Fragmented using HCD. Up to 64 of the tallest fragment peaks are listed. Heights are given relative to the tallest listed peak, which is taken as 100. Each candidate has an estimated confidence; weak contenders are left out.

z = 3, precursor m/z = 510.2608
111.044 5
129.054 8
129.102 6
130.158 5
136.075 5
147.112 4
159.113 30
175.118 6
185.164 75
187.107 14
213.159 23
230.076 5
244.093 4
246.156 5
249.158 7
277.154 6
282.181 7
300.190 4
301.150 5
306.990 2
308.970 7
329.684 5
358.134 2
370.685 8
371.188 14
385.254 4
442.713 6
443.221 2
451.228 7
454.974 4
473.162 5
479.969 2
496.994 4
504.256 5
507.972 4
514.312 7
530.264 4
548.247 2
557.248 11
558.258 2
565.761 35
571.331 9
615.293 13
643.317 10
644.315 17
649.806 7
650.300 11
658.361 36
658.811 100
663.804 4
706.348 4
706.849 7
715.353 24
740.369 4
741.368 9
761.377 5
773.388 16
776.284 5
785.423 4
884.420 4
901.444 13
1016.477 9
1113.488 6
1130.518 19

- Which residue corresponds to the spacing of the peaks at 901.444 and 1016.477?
  The separation is 115.033, consistent with aspartate (D) at residue mass 115.027.

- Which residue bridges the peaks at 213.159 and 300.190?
  The spacing of 87.031 matches serine (S), whose residue mass is 87.032.

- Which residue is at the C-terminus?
  Lysine, i.e. K.

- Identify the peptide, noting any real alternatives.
  VLSVNDQDSGPNRK
Match confidence: 99%
Competing matches: n/a

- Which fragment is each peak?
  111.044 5 unknown
129.054 8 unknown
129.102 6 y(1)-H2O
130.158 5 unknown
136.075 5 unknown
147.112 4 y(1)
159.113 30 internal SV-CO
175.118 6 unknown
185.164 75 a(2)
187.107 14 internal SV
213.159 23 b(2)
230.076 5 internal ND
244.093 4 internal DQ
246.156 5 unknown
249.158 7 unknown
277.154 6 unknown
282.181 7 b(3)-H2O
300.190 4 b(3)
301.150 5 internal SVN
306.990 2 unknown
308.970 7 unknown
329.684 5 y(6) 2+
358.134 2 internal NDQ
370.685 8 unknown
371.188 14 unknown
385.254 4 unknown
442.713 6 y(8)-NH3 2+
443.221 2 unknown
451.228 7 y(8) 2+
454.974 4 unknown
473.162 5 internal NDQD
479.969 2 unknown
496.994 4 unknown
504.256 5 precursor-H2O 3+
507.972 4 unknown
514.312 7 y(4)
530.264 4 unknown
548.247 2 unknown
557.248 11 y(10)-NH3 2+
558.258 2 unknown
565.761 35 y(10) 2+
571.331 9 y(5)
615.293 13 y(11) 2+
643.317 10 unknown
644.315 17 unknown
649.806 7 y(12)-H2O 2+
650.300 11 y(12)-NH3 2+
658.361 36 y(6)
658.811 100 y(12) 2+
663.804 4 unknown
706.348 4 y(13)-H2O 2+
706.849 7 y(13)-NH3 2+
715.353 24 y(13) 2+
740.369 4 unknown
741.368 9 unknown
761.377 5 unknown
773.388 16 y(7)
776.284 5 unknown
785.423 4 unknown
884.420 4 y(8)-NH3
901.444 13 y(8)
1016.477 9 y(9)
1113.488 6 y(10)-NH3
1130.518 19 y(10)

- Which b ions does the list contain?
  b2 and b3.

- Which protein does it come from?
  Protocadherin alpha-C2 (PCDHAC2, Q9Y5I4), residues 386 to 399.